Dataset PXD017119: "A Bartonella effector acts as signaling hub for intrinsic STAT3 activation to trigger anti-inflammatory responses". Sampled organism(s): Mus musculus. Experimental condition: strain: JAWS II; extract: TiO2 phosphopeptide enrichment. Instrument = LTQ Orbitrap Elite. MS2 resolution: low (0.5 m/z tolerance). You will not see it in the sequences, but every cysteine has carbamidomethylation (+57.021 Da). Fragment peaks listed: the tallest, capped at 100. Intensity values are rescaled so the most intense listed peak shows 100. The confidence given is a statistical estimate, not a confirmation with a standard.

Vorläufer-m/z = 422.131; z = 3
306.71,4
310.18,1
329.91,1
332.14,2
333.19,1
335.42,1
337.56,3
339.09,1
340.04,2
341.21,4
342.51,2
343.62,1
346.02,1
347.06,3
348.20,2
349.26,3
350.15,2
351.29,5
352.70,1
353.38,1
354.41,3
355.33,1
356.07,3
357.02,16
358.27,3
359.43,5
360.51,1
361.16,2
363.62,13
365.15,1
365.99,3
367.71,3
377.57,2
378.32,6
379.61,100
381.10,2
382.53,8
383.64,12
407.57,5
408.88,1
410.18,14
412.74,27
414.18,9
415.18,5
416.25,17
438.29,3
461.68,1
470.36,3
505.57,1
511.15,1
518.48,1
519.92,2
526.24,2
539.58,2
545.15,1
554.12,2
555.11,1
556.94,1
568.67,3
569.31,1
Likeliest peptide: unassigned